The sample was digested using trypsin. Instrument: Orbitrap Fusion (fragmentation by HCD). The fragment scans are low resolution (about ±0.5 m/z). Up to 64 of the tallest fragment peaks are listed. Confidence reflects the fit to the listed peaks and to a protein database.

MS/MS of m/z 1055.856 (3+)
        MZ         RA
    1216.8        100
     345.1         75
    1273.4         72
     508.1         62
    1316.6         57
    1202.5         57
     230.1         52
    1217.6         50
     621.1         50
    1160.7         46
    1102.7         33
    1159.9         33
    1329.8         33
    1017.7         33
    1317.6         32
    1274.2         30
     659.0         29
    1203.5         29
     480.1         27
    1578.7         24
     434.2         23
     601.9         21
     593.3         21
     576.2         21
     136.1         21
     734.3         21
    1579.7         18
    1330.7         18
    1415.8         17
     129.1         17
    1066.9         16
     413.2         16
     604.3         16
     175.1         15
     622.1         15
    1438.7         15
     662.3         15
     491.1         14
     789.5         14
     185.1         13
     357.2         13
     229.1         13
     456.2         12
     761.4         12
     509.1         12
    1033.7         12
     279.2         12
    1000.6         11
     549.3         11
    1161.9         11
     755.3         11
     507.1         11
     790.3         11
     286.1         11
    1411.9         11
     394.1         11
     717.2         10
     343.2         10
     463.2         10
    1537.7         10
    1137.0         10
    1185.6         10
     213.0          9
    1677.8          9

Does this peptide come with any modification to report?
Modifications to report: none.

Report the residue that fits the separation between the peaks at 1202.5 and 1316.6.
Gap: 114.1 | Match: asparagine (N) | Residue mass: 114.0

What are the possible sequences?
NDDYLILDAVNNQVYVNPTNEVIDKMR
Confidence in the match: very strong

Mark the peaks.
[(175.1, "y(1)"), (434.2, "y(3)"), (549.3, "y(4)"), (662.3, "y(5)"), (761.4, "y(6)"), (1202.5, "y(10)"), (601.9, "y(10)(2+)"), (1316.6, "y(11)"), (659.0, "y(11)(2+)"), (1415.8, "y(12)"), (1578.7, "y(13)"), (1677.8, "y(14)"), (1017.7, "y(17)(2+)"), (1066.9, "y(18)(2+)"), (1102.7, "y(19)(2+)"), (1159.9, "y(20)(2+)"), (1216.8, "y(21)(2+)"), (1273.4, "y(22)(2+)"), (1329.8, "y(23)(2+)"), (230.1, "b(2)"), (345.1, "b(3)"), (508.1, "b(4)"), (621.1, "b(5)"), (734.3, "b(6)"), (1185.6, "y(10)-17"), (213.0, "b(2)-17"), (491.1, "b(4)-17"), (604.3, "b(5)-17"), (717.2, "b(6)-17"), (480.1, "a(4)"), (136.1, "immonium Y"), (509.1, "b(4) 13C"), (622.1, "b(5) 13C"), (1203.5, "y(10) 13C"), (1317.6, "y(11) 13C"), (1579.7, "y(13) 13C")]

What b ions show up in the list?
b2, b3, b4, b5 and b6.